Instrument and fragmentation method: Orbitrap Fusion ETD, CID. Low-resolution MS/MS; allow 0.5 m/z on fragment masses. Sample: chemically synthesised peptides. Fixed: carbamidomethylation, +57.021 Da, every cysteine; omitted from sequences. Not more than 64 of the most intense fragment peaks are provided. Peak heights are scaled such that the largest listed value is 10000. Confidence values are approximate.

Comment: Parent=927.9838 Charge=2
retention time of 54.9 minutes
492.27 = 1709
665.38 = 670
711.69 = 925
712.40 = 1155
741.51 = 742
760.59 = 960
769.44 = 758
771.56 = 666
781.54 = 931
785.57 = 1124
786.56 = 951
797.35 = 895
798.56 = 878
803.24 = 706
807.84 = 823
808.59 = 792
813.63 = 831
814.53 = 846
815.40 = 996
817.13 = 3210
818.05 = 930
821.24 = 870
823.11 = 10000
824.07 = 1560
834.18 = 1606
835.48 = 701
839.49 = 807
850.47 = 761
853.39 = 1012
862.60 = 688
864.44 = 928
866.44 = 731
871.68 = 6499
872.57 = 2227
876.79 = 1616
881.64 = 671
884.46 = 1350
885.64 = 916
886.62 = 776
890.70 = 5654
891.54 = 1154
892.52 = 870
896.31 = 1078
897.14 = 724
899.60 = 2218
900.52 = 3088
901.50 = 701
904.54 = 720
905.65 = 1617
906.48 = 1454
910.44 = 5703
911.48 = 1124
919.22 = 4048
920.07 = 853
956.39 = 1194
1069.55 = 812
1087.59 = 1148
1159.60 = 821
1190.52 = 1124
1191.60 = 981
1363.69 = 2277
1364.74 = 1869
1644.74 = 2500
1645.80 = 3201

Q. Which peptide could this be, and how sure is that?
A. LPPPLFPHPYGFPTAFG
How sure: 99%
Runners-up: none close

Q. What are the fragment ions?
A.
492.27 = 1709 y5
665.38 = 670 b6
711.69 = 925 ?
712.40 = 1155 ?
741.51 = 742 ?
760.59 = 960 ?
769.44 = 758 ?
771.56 = 666 ?
781.54 = 931 b14^2+
785.57 = 1124 ?
786.56 = 951 ?
797.35 = 895 ?
798.56 = 878 ?
803.24 = 706 ?
807.84 = 823 ?
808.59 = 792 ?
813.63 = 831 ?
814.53 = 846 ?
815.40 = 996 ?
817.13 = 3210 b15^2+
818.05 = 930 ?
821.24 = 870 ?
823.11 = 10000 y15^2+
824.07 = 1560 ?
834.18 = 1606 ?
835.48 = 701 ?
839.49 = 807 ?
850.47 = 761 ?
853.39 = 1012 ?
862.60 = 688 y16-H2O^2+
864.44 = 928 ?
866.44 = 731 ?
871.68 = 6499 y16^2+
872.57 = 2227 ?
876.79 = 1616 ?
881.64 = 671 ?
884.46 = 1350 ?
885.64 = 916 ?
886.62 = 776 ?
890.70 = 5654 b16^2+
891.54 = 1154 ?
892.52 = 870 ?
896.31 = 1078 ?
897.14 = 724 ?
899.60 = 2218 b8
900.52 = 3088 ?
901.50 = 701 ?
904.54 = 720 ?
905.65 = 1617 ?
906.48 = 1454 ?
910.44 = 5703 ?
911.48 = 1124 ?
919.22 = 4048 p-H2O^2+
920.07 = 853 ?
956.39 = 1194 y9
1069.55 = 812 ?
1087.59 = 1148 ?
1159.60 = 821 b10
1190.52 = 1124 y11
1191.60 = 981 y11 iso1
1363.69 = 2277 b12
1364.74 = 1869 b12 iso1
1644.74 = 2500 y15
1645.80 = 3201 ?

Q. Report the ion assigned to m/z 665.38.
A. The ion observed at m/z 665.38 is b6. It represents the first 6 residues (LPPPLF), charge 1+.

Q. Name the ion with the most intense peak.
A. The peak at m/z 823.11 is the ion y15^2+, which here means the last 15 residues (PPLFPHPYGFPTAFG), charge 2+.

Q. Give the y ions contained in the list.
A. y5, y9, y11, y15 and y16.

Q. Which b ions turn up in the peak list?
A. b6, b8, b10, b12, b14, b15 and b16.